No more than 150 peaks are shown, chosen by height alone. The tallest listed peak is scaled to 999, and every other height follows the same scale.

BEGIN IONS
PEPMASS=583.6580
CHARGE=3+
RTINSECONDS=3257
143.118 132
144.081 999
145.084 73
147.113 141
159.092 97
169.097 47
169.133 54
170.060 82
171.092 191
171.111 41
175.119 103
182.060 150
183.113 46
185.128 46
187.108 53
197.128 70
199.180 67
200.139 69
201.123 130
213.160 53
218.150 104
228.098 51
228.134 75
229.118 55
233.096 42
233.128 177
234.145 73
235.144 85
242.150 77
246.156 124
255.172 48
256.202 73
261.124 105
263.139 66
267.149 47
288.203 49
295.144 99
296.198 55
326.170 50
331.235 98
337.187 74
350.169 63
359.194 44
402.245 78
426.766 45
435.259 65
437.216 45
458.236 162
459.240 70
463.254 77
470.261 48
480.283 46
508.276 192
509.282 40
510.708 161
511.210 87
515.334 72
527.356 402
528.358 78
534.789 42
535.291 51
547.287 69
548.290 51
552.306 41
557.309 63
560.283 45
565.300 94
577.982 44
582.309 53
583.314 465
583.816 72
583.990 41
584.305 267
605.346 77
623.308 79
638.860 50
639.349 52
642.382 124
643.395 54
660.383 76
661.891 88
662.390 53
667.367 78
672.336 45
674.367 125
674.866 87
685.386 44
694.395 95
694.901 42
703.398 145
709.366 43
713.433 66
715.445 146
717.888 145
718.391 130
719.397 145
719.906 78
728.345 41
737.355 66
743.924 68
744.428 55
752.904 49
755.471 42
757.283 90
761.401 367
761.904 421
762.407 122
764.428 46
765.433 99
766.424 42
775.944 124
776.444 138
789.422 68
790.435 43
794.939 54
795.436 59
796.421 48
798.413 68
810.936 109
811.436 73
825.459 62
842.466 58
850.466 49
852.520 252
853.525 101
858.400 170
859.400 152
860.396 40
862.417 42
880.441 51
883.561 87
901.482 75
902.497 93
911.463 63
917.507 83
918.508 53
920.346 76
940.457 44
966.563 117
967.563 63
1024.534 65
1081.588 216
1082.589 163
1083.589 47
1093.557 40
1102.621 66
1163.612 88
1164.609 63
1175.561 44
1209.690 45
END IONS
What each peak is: no assignments
Proposed peptide: unassigned
Observed mass: 1747.952 Da

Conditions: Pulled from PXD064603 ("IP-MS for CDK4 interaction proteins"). Biological source: Homo sapiens. The sample: strain: HEK-293T; material: cells; genotype: Flag empty vector; treatment: anti-Flag immunoprecipitation; time: 48 h after transfection; extract: Flag M2-agarose pull-down, SDS-PAGE. Proteins were subjected to digestion with trypsin. Precursors were fragmented using HCD; instrument: Orbitrap Fusion Lumos.